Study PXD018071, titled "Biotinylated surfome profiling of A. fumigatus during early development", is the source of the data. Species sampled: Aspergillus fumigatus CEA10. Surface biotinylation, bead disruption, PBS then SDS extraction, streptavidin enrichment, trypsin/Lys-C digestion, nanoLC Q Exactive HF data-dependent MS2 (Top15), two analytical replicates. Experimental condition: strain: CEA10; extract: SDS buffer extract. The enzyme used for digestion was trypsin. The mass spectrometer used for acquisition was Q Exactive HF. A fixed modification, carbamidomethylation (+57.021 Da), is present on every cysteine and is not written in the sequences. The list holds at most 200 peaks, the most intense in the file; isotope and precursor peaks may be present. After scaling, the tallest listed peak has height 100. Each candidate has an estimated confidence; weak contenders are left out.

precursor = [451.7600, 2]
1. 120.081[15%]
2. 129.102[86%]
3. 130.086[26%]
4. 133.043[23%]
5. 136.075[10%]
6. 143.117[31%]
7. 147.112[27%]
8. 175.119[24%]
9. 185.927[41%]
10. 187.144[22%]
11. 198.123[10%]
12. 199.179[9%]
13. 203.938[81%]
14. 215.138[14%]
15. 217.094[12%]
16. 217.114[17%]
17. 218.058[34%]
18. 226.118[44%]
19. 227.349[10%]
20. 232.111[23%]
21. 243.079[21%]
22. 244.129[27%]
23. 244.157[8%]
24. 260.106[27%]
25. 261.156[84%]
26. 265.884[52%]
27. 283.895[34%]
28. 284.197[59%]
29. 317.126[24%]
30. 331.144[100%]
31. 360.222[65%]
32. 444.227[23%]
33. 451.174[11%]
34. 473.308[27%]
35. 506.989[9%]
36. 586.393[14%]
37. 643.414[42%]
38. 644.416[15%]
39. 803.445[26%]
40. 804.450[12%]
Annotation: 147.112 y1 | 261.156 y2 | 360.222 y3 | 473.308 y4 | 586.393 y5 | 643.414 y6 | 803.445 y7 | 260.106 b2 | 317.126 b3 | 129.102 y1-H2O | 130.086 y1-NH3 | 244.129 y2-NH3 | 232.111 a2 | 284.197 int(GLI) | 331.144 int(CGL) | 444.227 int(CGLI) | 133.043 Imm-C(cam) | 644.416 y6+i | 804.450 y7+i
Match: VCGLIVNK (confidence 0.99)
PTMs: only the fixed ones
Chemical formula: C39H71N11O11S
Mass error: -0.1 ppm
Explained intensity: 59%
From protein: Translation elongation factor EF-3 (CEF3, A0A9P8SP00)
Residues: 214-221
Species: Aspergillus fumigatus
Measured neutral mass: 901.505 Da